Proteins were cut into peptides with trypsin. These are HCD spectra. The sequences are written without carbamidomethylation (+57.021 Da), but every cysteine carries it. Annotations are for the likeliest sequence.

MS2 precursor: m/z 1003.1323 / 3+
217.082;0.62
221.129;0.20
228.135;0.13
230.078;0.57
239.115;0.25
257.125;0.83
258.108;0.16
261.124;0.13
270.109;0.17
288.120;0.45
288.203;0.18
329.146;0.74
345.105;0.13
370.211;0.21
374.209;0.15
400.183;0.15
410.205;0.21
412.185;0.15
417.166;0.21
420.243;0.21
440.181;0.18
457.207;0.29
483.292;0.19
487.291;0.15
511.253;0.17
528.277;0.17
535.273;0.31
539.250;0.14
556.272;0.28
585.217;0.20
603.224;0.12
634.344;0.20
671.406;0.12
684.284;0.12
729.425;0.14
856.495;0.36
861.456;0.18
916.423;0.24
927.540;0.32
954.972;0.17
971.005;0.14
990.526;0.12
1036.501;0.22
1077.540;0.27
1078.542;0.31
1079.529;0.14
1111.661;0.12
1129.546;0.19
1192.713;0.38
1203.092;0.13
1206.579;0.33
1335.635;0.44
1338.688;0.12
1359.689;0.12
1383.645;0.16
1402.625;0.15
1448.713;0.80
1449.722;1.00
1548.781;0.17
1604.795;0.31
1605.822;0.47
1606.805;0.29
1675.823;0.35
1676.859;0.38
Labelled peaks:
ion	m/z
y2+	257.125
b2+	217.082
b3+	288.120
y7+	856.495
y8+	927.540
y2-H2O+	239.115
y18++	1036.501
y3+	370.211
b4+	417.166
b6-H2O+	585.217
y20++	1129.546
y4+	483.292
y17++	954.972
b3-H2O+	270.109
int AEG	258.108
int PYLL	487.291
int PYL	374.209
y21++	1203.092
y10+	1111.661
b6+	603.224
Peptide candidates: {"TDAEGEFSVYGEEDETHAIAPYLLITH": "99%"}
Calculated monoisotopic mass: 3006.3771 Da; Error: -0.7 ppm; Explained intensity: 31%; Backbone bonds with an ion: 13 of 26